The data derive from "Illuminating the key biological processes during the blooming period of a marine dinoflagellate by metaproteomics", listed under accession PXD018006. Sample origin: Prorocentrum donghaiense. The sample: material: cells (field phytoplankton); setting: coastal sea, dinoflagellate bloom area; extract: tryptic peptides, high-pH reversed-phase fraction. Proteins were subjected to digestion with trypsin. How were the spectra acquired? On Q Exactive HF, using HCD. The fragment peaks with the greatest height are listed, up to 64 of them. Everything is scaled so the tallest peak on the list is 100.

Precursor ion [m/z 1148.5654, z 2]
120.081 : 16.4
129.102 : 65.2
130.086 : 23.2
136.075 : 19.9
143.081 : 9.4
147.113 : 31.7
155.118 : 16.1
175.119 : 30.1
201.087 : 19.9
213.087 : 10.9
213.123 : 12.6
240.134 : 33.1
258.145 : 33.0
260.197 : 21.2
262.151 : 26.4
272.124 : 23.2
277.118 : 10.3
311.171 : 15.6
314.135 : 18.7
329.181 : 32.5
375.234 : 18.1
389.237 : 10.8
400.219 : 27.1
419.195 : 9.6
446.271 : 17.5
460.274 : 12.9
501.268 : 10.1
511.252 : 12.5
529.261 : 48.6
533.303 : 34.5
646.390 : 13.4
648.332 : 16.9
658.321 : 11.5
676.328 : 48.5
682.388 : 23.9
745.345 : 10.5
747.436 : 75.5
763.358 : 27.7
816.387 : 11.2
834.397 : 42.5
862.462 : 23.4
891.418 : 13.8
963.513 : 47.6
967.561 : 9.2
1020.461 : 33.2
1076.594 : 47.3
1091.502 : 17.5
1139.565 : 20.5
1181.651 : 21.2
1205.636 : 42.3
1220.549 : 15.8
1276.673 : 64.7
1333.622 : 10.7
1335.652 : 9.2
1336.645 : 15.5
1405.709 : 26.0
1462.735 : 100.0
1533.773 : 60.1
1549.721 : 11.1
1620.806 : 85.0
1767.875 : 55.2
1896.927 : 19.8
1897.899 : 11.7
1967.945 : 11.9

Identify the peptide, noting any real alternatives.
KEAAEFSAGEAELTDTLSALSR [99%]

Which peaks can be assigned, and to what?
| m/z | ion |
|---|---|
| 1462.735 | y14 |
| 1620.806 | y16 |
| 747.436 | y7 |
| 1276.673 | y12 |
| 1533.773 | y15 |
| 1767.875 | y17 |
| 529.261 | b5 |
| 676.328 | b6 |
| 963.513 | y9 |
| 1076.594 | y10 |
| 834.397 | b8 |
| 1205.636 | y11 |
| 533.303 | y5 |
| 1020.461 | b10 |
| 240.134 | b2-H2O |
| 258.145 | b2 |
| 329.181 | b3 |
| 175.119 | y1 |
| 763.358 | b7 |
| 400.219 | b4 |
| 262.151 | y2 |
| 1405.709 | y13 |
| 862.462 | y8 |
| 272.124 | internal EAA |
| 1139.565 | precursor-H2O^2+ |
| 201.087 | internal EA |
| 1896.927 | y18 |
| 375.234 | y3 |
| 446.271 | y4 |
| 1091.502 | b11 |
| 648.332 | a6 |
| 120.081 | Imm-F |
| 1220.549 | b12 |
| 311.171 | b3-H2O |
| 891.418 | b9 |
| 646.390 | y6 |
| 511.252 | b5-H2O |
| 1967.945 | y19 |
| 658.321 | b6-H2O |
| 816.387 | b8-H2O |
| 1333.622 | b13 |
| 745.345 | b7-H2O |
| 277.118 | internal EF |
| 501.268 | a5 |
| 419.195 | internal AAEF |
| 143.081 | internal AA |